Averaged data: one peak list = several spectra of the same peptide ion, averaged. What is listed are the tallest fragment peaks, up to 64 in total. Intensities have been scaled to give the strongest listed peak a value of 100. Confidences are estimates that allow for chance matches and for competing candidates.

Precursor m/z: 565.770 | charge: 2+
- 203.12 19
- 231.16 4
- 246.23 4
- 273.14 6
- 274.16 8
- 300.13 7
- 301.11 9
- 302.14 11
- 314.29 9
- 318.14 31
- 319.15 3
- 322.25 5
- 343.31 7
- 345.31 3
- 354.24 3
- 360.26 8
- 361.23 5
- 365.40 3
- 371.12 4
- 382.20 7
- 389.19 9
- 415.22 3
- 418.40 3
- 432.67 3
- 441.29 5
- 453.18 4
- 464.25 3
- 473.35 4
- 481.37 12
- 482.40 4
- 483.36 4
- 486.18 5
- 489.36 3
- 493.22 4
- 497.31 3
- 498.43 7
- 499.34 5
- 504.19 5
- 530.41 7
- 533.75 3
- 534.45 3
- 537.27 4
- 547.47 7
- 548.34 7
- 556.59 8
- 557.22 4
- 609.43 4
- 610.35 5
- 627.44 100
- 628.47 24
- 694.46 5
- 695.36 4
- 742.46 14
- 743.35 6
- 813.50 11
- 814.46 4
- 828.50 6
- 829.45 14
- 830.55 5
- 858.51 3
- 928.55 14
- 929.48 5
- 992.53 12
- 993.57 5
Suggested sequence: SN(deam)DADPGLNVK
Reliability: 0.99
Modified residues: deamidation on N2
Calculated monoisotopic mass: 1129.5251 Da
Intensity explained: 58%
Cleavages seen: 8 of 10
From protein: Phosphoribosylformylglycinamidine synthase (purL, P15254)
Residues: 1010-1020
Fragment matches:
  627.44 y6
  318.14 b3
  628.47 y6+i
  203.12 b2
  928.55 y9
  742.46 y7
  813.50 y8
  389.19 b4
  314.29 y6^2
  301.11 b3-17
  360.26 y3
  343.31 y3-17
  530.41 y5
  300.13 b3-18
  929.48 y9+i
  504.19 b5
  486.18 b5-18
  246.23 y2
  609.43 y6-18
  814.46 y8+i
  473.35 y4
  371.12 b4-18

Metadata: Derived from Escherichia coli. The fragments were produced by HCD. Low-resolution MS/MS; allow 0.5 m/z on fragment masses.